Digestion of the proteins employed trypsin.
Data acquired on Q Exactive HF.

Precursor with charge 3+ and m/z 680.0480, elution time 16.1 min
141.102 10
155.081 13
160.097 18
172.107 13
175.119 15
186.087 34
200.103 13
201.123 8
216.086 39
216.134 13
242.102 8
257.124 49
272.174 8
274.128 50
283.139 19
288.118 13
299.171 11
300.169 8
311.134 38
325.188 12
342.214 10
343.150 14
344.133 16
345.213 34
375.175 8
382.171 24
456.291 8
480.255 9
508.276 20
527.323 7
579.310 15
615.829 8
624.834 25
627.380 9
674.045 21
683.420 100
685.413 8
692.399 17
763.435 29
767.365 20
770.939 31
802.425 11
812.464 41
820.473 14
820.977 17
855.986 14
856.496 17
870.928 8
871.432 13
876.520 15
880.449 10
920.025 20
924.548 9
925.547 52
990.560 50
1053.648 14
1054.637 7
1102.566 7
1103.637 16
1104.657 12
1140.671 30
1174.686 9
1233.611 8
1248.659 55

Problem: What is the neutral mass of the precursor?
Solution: 2037.122 Da, found by subtracting 1.00728 from the m/z and multiplying the difference by 3.

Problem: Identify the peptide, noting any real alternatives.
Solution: QAGAAVTADISKLEPGQLIR - 99%

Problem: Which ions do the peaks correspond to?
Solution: internal PG (155.08); a2 (172.11); y1 (175.12); internal GQ (186.09); b2 (200.10); internal VT (201.12); internal SK (216.13); b3 (257.12); internal PGQ (283.14); internal TAD (288.12); internal GQL (299.17); b4-NH3 (311.13); y6++ (342.21); b5-NH3 (382.17); b6-H2O (480.26); y9++ (527.32); y11++ (627.38); parent-H2O+++ (674.05); y6 (683.42); b9-H2O (767.37); y14++ (770.94); y7 (812.46); y15++ (820.47); y15++ isotope (820.98); y16++ (855.99); b10-H2O (880.45); y18++ (920.03); y8 (925.55); y9 (1053.65); y10 (1140.67)

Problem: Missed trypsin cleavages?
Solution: Total missed: 1 (after K12).